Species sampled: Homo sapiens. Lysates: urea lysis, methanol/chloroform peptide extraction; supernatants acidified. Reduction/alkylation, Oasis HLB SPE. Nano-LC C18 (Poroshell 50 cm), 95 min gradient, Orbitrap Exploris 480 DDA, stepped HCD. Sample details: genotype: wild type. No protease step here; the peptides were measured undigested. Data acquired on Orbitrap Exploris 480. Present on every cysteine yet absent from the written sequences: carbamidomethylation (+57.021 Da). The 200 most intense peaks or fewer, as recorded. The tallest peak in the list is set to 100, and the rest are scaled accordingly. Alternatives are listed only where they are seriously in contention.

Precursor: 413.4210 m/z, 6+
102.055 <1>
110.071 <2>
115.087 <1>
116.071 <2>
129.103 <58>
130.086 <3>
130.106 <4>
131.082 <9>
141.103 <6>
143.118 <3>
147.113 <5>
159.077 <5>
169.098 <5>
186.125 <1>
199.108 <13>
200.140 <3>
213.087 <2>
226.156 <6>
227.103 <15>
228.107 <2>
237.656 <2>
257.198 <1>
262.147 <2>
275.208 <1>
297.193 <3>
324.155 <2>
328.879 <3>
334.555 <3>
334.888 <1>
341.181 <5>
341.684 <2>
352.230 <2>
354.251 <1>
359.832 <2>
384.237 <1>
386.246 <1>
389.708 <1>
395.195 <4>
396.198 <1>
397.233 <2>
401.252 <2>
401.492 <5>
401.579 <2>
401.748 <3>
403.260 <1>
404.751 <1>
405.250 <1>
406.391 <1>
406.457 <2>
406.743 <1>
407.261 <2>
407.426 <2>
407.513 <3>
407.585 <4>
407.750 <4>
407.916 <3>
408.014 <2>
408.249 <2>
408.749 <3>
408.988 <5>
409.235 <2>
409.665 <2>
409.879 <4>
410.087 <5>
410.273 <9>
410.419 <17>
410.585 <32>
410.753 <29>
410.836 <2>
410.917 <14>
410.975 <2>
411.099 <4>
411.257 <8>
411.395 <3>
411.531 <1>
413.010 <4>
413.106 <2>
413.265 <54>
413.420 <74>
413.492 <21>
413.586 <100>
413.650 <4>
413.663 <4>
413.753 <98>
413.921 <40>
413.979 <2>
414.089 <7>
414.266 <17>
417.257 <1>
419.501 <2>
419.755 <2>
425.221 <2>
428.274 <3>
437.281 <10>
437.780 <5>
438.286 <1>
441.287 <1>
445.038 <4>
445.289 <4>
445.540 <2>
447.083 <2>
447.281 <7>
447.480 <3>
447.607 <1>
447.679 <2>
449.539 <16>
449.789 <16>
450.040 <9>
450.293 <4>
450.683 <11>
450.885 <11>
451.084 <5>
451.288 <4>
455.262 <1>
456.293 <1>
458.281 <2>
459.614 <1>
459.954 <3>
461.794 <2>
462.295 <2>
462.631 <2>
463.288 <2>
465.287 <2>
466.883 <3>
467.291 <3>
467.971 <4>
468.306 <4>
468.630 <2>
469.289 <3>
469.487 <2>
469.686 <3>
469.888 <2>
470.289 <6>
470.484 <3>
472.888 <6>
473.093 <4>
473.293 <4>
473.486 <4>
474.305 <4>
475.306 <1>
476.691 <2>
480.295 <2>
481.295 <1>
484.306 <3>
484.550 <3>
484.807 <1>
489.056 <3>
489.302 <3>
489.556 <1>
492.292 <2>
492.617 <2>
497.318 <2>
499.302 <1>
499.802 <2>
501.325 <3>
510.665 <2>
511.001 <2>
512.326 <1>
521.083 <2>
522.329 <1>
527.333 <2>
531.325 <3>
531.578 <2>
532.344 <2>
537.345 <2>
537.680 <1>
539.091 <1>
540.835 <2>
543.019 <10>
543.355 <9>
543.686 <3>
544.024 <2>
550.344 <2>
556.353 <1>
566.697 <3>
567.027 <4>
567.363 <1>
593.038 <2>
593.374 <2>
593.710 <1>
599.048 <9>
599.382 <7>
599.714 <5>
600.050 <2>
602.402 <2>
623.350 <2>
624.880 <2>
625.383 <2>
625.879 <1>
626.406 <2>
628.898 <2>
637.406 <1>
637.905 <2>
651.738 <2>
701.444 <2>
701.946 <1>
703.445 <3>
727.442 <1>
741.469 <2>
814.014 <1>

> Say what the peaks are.
147.113 -> y1 +K, 275.208 -> y2 +K, 474.305 -> y4 +AQ, 237.656 -> y4(2+), 602.402 -> y5 +K, 703.445 -> y6 +T, 352.230 -> y6(2+), 437.281 -> y8(2+) +AV, 501.325 -> y9(2+) +K, 334.555 -> y9(3+), 637.406 -> y12(2+) +GSK, 701.444 -> y13(2+) +K, 467.971 -> y13(3+), 510.665 -> y14(3+) +K, 814.014 -> y15(2+) +P, 543.019 -> y15(3+), 566.697 -> y16(3+) +A, 599.048 -> y17(3+) +P, 651.738 -> y19(3+) +SA, 227.103 -> b2 +PE, 324.155 -> b3 +P, 395.195 -> b4 +A, 262.147 -> b5(2+) +K, 341.181 -> b7(2+) +SA, 389.708 -> b8(2+) +P, 129.103 -> y1-H2O, 130.086 -> y1-NH3, 257.198 -> y2-H2O, 386.246 -> y3-NH3, 456.293 -> y4-H2O, 428.274 -> y8-H2O(2+), 199.108 -> a2, 410.419 -> p-H2O(6+), 410.585 -> p-NH3(6+), 413.420 -> p(6+), 297.193 -> int PAK, 354.251 -> int PKK, 401.252 -> int KKGS, 455.262 -> int PAKSA, 102.055 -> imm E, 130.106 -> y1-H2O 13C, 228.107 -> b2 13C, 334.888 -> y9(3+) 13C, 341.684 -> b7(2+) 13C, 396.198 -> b4 13C, 410.753 -> p-NH3(6+) 13C, 410.917 -> p-NH3(6+) 13C2, 413.586 -> p(6+) 13C, 413.753 -> p(6+) 13C2, 413.921 -> p(6+) 13C3, 437.780 -> y8(2+) 13C, 438.286 -> y8(2+) 13C2, 468.306 -> y13(3+) 13C, 475.306 -> y4 13C, 511.001 -> y14(3+) 13C, 543.355 -> y15(3+) 13C, 543.686 -> y15(3+) 13C2, 544.024 -> y15(3+) 13C3, 567.027 -> y16(3+) 13C, 567.363 -> y16(3+) 13C2, 599.382 -> y17(3+) 13C, 599.714 -> y17(3+) 13C2, 600.050 -> y17(3+) 13C3, 637.905 -> y12(2+) 13C, 701.946 -> y13(2+) 13C

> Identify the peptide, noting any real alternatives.
  PEPAKSAPAPKKGSKKAVTKAQKK 99%

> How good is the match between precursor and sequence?
The theoretical value, m/z 413.4189, yields a relative error of +5.1 ppm.

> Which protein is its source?
Histone H2B type 1-J (H2BC11, P06899), residues 2 to 25 (not unique: other genes encoding it, 4).